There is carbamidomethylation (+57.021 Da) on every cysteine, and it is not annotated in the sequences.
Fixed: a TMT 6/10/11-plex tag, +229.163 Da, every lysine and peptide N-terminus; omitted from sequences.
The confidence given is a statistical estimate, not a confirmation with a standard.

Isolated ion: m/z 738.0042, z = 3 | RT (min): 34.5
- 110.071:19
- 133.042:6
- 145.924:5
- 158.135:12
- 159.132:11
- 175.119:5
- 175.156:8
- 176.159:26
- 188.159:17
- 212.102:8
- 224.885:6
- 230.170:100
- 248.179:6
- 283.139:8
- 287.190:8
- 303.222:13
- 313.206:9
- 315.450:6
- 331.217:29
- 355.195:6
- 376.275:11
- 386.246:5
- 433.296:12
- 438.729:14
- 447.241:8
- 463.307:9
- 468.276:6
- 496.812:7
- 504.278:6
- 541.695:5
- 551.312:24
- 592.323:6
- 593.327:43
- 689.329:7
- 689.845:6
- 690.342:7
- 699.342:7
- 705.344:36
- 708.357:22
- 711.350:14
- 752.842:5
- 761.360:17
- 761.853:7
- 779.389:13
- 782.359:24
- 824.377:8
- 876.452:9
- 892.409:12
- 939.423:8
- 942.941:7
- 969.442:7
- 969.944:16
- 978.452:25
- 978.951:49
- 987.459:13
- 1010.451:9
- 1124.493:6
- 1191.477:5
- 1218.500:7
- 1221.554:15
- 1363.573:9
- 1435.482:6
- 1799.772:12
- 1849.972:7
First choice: THT[Phospho]GERPNACADCGK
Est. probability: 0.99
Modifications: phosphorylation on T3 | Elemental formula: C80[13C]8H145N26[15N]2O32PS2 | Precursor error: -2.7 ppm | Share of listed intensity explained: 54% | Backbone bonds with an ion: 13 of 14 | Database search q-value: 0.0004 | Protein's organism: Homo sapiens | Observed mass: 2210.991 Da | Residues the ladder does not order: G4-E5
What each peak is:
- 110.071:19 "imm H"
- 133.042:6 "imm C(cam)"
- 145.924:5 "?"
- 158.135:12 "?"
- 159.132:11 "?"
- 175.119:5 "?"
- 175.156:8 "?"
- 176.159:26 "?"
- 188.159:17 "?"
- 212.102:8 "internal-PN"
- 224.885:6 "?"
- 230.170:100 "tag ion"
- 248.179:6 "?"
- 283.139:8 "internal-PNA"
- 287.190:8 "?"
- 303.222:13 "a1"
- 313.206:9 "?"
- 315.450:6 "?"
- 331.217:29 "b1"
- 355.195:6 "?"
- 376.275:11 "y1"
- 386.246:5 "?"
- 433.296:12 "y2"
- 438.729:14 "?"
- 447.241:8 "b6-H3PO4++"
- 463.307:9 "?"
- 468.276:6 "b2"
- 496.812:7 "?"
- 504.278:6 "?"
- 541.695:5 "?"
- 551.312:24 "b3-H3PO4"
- 592.323:6 "?"
- 593.327:43 "y3"
- 689.329:7 "y10++"
- 689.845:6 "?"
- 690.342:7 "y4-H2O"
- 699.342:7 "?"
- 705.344:36 "prec-H3PO4+++"
- 708.357:22 "y4"
- 711.350:14 "?"
- 752.842:5 "?"
- 761.360:17 "b12-H3PO4++"
- 761.853:7 "?"
- 779.389:13 "y5"
- 782.359:24 "y12++"
- 824.377:8 "?"
- 876.452:9 "?"
- 892.409:12 "y14-H3PO4++"
- 939.423:8 "y6"
- 942.941:7 "?"
- 969.442:7 "?"
- 969.944:16 "?"
- 978.452:25 "?"
- 978.951:49 "?"
- 987.459:13 "?"
- 1010.451:9 "y7"
- 1124.493:6 "y8"
- 1191.477:5 "?"
- 1218.500:7 "?"
- 1221.554:15 "y9"
- 1363.573:9 "?"
- 1435.482:6 "?"
- 1799.772:12 "?"
- 1849.972:7 "?"

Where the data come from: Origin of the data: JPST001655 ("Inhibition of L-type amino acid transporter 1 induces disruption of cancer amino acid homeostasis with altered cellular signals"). The biological material was derived from Homo sapiens. Conditions of this sample: material: biliary tract cancer cells; strain: KKU-055; time: 30 min; extract: Fe(III)-IMAC phosphopeptide enrichment. Peptides were generated by digestion with trypsin. The instrument in this experiment was Q Exactive.